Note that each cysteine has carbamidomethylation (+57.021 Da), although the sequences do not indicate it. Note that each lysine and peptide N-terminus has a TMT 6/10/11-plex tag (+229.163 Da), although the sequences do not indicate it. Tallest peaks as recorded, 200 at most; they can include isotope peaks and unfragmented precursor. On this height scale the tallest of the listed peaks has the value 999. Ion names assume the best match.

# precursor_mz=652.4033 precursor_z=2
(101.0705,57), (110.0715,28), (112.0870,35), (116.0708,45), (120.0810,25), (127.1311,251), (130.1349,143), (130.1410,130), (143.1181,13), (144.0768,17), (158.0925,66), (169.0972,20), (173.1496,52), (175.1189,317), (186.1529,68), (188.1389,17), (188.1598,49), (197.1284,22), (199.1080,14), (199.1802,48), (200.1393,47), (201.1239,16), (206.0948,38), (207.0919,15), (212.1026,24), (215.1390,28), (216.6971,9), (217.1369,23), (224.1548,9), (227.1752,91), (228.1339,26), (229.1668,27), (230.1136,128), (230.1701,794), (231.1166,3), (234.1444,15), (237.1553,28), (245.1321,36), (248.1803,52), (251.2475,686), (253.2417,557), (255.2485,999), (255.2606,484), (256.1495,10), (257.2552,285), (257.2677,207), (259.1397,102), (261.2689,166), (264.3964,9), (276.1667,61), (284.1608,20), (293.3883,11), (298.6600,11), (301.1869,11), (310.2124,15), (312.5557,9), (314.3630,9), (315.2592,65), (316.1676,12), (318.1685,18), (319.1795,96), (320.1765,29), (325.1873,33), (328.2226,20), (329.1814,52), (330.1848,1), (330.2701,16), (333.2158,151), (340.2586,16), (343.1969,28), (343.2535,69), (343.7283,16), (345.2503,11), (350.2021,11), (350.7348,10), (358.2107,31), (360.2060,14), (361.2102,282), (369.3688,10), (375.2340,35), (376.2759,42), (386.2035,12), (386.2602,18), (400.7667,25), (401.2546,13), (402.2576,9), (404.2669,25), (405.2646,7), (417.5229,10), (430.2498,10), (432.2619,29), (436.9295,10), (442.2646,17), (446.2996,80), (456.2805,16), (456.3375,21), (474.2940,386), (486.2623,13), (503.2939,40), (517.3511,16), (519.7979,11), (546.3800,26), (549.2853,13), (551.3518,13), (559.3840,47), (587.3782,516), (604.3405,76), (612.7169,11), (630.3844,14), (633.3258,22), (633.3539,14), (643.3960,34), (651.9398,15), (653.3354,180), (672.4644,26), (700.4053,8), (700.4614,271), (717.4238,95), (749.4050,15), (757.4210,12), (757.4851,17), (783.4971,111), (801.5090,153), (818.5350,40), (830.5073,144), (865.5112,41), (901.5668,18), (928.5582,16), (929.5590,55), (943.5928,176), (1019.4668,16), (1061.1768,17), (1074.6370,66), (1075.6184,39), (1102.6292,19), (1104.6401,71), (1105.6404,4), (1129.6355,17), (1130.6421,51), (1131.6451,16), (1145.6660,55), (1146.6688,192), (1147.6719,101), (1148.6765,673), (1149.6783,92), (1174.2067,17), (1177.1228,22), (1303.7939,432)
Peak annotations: 175.1189 [y1] | 276.1667 [y2] | 375.2340 [y3] | 503.2939 [y4] | 604.3405 [y5] | 717.4238 [y6] | 830.5073 [y7] | 943.5928 [y8] | 361.2102 [b1] | 474.2940 [b2] | 587.3782 [b3] | 700.4614 [b4] | 801.5090 [b5] | 929.5590 [b6] | 158.0925 [y1-NH3] | 259.1397 [y2-NH3] | 358.2107 [y3-NH3] | 486.2623 [y4-NH3] | 456.2805 [b2-H2O] | 783.4971 [b5-H2O] | 333.2158 [a1] | 446.2996 [a2] | 559.3840 [a3] | 672.4644 [a4] | 901.5668 [a6] | 643.3960 [prec-H2O++] | 1303.7939 [prec] | 310.2124 [int. LIT-H2O] | 325.1873 [int. ITQ-H2O] | 328.2226 [int. LIT] | 329.1814 [int. TQV] | 340.2586 [int. LLI] | 343.1969 [int. ITQ] | 442.2646 [int. ITQV] | 101.0705 [immonium Q] | 112.0870 [immonium R-NH3] | 230.1701 [intact tag] | 127.1311 [reporter] | 130.1349 [reporter] | 130.1410 [reporter] | 330.1848 [int. TQV isotope]
Peptide call: MLLITQVTR
Assignment confidence: near certain
Lower-ranked matches: none found
Mods: only the fixed ones
Chemical formula: C55[13C]4H107N14[15N]O15S
Precursor error: +1.9 ppm
Matched intensity: 43%
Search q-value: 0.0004
Organism: Cyprinodon variegatus

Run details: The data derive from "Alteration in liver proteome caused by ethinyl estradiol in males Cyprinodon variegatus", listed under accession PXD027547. Sample origin: Cyprinodon variegatus. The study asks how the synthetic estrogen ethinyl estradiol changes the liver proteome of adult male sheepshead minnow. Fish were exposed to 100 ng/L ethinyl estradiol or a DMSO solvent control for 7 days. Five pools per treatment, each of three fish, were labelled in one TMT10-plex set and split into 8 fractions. Recorded for this sample: run type: fraction series; material: liver; sex: male; TMT mix: 5 ethinyl estradiol 100 ng/L pools and 5 solvent control (DMSO) pools; time: 7 days exposure. Peptides were generated by digestion with trypsin. Measurements were performed with LTQ Orbitrap Elite as the instrument.